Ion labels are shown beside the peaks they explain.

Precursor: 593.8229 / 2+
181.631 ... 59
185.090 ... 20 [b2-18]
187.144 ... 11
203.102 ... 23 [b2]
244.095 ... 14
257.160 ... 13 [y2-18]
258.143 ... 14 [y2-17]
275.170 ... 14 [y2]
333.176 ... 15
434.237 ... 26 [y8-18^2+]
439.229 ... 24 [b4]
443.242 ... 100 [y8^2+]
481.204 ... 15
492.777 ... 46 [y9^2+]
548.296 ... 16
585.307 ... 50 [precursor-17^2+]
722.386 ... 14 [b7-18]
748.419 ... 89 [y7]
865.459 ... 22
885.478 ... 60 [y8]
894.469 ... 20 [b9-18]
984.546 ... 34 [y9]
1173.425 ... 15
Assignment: TTVHSLTATQK
How sure: 99%
Modifications: none
Mass error: -3.5 ppm
Protein match: Glyceraldehyde-3-phosphate dehydrogenase 3 (TDH3, P00359)
Protein positions: 174-184
Protein's organism: Saccharomyces cerevisiae
Observed mass: 1185.631 Da
Termini: one end was not made by the enzyme
Stretches of unproven order: S5-T9, Q10-K11

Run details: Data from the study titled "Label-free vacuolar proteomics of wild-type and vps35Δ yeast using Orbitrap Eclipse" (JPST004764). The sample comes from Saccharomyces cerevisiae. Sample conditions: strain: BY4741; material: isolated vacuoles; genotype: vps35 deletion; time: stationary phase. Proteolysis was carried out with trypsin. Mass spectrometer: Orbitrap Eclipse. Fragmentation method: HCD.